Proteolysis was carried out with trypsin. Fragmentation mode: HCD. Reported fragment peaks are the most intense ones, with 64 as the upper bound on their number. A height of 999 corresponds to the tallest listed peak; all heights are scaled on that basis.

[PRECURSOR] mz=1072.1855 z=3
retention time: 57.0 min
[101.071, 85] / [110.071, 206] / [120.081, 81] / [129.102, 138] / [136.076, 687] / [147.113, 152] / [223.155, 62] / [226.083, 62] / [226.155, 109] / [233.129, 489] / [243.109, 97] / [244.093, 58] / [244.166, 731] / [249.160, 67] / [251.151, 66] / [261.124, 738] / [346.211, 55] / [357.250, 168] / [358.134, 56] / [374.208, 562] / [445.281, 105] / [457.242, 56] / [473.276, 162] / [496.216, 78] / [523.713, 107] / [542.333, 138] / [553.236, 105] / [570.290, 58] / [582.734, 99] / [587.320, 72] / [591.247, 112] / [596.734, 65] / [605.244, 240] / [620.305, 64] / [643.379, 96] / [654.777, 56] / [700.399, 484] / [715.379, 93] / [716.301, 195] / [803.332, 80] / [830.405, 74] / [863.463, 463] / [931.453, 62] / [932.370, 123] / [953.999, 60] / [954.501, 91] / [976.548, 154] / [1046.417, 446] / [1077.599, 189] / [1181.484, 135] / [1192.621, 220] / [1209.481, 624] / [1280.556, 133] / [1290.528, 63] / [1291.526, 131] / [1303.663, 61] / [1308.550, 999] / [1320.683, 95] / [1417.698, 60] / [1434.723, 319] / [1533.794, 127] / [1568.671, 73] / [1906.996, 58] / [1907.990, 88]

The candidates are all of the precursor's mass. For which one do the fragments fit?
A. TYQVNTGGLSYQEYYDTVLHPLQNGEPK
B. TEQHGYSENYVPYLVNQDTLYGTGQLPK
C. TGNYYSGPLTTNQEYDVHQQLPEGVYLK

Best fit: B
Matched ions (b and y): 2 for A, 27 for B and 1 for C.

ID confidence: 0.99
Explained peaks: 101.071 immonium Q | 110.071 immonium H | 129.102 y1-18 | 136.076 immonium Y | 147.113 y1 | 226.083 internal EN-18 | 226.155 y2-18 | 233.129 internal PY-28 | 243.109 internal NQ | 244.093 internal EN | 244.166 y2 | 261.124 internal PY | 357.250 y3 | 358.134 internal NQD | 374.208 internal PYL | 473.276 internal VPYL | 496.216 b4 | 523.713 b9^2 | 542.333 y5 | 553.236 b5 | 587.320 internal PYLVN | 596.734 b10-17^2 | 605.244 b10^2 | 643.379 y6 | 654.777 b11^2 | 700.399 y7 | 715.379 internal PYLVNQ | 716.301 b6 | 803.332 b7 | 863.463 y8 | 932.370 b8 | 953.999 y17^2 | 954.501 y17^2+i | 976.548 y9 | 1046.417 b9 | 1077.599 y10 | 1181.484 a10 | 1192.621 y11 | 1209.481 b10 | 1280.556 a11 | 1291.526 b11-17 | 1303.663 y12-17 | 1308.550 b11 | 1320.683 y12 | 1417.698 y13-17 | 1434.723 y13 | 1533.794 y14 | 1568.671 b13 | 1906.996 y17 | 1907.990 y17+i